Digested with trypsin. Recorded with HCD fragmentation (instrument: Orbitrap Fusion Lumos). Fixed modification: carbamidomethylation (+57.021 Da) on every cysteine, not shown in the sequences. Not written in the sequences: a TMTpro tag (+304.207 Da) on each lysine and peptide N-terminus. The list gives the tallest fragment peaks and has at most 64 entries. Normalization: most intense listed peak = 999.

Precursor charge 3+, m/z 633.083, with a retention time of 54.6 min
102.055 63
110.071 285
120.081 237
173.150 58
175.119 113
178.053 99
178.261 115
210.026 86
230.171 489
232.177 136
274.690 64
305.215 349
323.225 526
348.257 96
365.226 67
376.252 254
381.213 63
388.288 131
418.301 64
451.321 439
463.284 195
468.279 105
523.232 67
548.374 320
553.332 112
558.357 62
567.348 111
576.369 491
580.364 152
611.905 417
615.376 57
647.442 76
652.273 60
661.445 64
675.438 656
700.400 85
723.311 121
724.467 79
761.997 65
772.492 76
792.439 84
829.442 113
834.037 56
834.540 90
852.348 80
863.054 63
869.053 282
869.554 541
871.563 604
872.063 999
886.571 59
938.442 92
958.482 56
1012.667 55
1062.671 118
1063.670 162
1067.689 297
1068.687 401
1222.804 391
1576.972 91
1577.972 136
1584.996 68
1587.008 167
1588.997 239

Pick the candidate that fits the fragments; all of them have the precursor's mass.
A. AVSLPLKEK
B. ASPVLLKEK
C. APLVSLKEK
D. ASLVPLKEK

Answer: D
The number of matched b and y ions is 8 for A, 6 for B, 5 for C and 11 for D.

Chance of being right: 99%
Explained peaks: imm. E = 102.055 | cleaved tag = 305.215 | a1 = 348.257 | b1 = 376.252 | y1 = 451.321 | b2 = 463.284 | a3 = 548.374 | b3-18 = 558.357 | b3 = 576.369 | y2 = 580.364 | y5(2+) = 611.905 | a4 = 647.442 | y6(2+) = 661.445 | b4 = 675.438 | b5 = 772.492 | y3 = 1012.667 | y5 = 1222.804